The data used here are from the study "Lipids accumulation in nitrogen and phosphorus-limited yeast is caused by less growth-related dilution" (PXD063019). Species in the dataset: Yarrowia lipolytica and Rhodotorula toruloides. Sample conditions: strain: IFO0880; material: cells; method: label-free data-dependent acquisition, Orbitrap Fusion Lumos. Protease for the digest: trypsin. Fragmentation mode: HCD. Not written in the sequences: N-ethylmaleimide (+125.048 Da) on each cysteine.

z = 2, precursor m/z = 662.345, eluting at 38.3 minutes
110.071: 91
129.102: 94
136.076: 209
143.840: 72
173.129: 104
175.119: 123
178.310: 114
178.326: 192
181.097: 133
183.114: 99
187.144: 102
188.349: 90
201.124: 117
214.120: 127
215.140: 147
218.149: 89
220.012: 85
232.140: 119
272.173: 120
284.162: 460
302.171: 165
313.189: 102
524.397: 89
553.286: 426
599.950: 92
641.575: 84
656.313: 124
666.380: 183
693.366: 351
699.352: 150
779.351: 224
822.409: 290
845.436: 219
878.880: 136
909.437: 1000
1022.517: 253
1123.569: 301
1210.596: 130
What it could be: {"ISTLSESQIM[+15.9949]AK": "99%"}
PTMs: oxidation on M10
Elemental formula: C55H98N14O21S
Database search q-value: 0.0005
Observed mass: 1322.675 Da
Order not shown by the fragments: S7-M10, A11-K12
Matched peaks: 129.102 = y1-H2O | 173.129 = a2 | 183.114 = b2-H2O | 187.144 = internal TL-CO | 201.124 = b2 | 215.140 = internal TL | 218.149 = y2 | 284.162 = b3-H2O | 302.171 = b3 | 553.286 = y10-H2O++ | 693.366 = y6 | 822.409 = y7 | 845.436 = y8-CH4SO | 909.437 = y8 | 1022.517 = y9 | 1123.569 = y10 | 1210.596 = y11